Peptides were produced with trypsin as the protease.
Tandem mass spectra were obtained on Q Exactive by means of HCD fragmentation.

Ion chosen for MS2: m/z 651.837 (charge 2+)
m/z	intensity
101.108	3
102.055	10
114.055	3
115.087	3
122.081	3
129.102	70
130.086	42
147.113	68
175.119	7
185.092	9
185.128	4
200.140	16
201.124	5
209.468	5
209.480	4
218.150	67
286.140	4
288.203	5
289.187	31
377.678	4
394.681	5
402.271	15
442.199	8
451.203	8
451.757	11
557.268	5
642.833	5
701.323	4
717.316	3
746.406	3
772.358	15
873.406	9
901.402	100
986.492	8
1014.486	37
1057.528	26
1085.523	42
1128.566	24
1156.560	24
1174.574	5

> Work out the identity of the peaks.
147.113: y1 +K, 218.150: y2 +A, 289.187: y3 +A, 402.271: y4 +L, 746.406: y8, 451.757: y9^2 +R, 114.055: b1 +(+42.01)-A, 185.092: b2 +A, 286.140: b3 +T, 557.268: b5 +DR, 701.323: b7 +GS, 772.358: b8 +A, 901.402: b9 +E, 451.203: b9^2, 1014.486: b10 +L, 1085.523: b11 +A, 1156.560: b12 +A, 129.102: y1-H2O, 130.086: y1-NH3, 200.140: y2-H2O, 201.124: y2-NH3, 377.678: b8-H2O^2, 442.199: b9-H2O^2, 873.406: a9, 986.492: a10, 1057.528: a11, 1128.566: a12, 642.833: precursor-H2O^2, 185.128: internal LA, 101.108: imm K, 102.055: imm E

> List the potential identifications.
(+42.01)-AATDRGSAELAAK
Conf.: 99%

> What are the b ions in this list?
b1, b2, b3, b5, b7, b8, b9, b10, b11 and b12.

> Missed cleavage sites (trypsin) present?
n = 1; after R5.

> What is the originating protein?
Calcyphosin-like protein (A0A1I8F3N1), residues 2 to 14 (not unique: other genes encoding it, 3).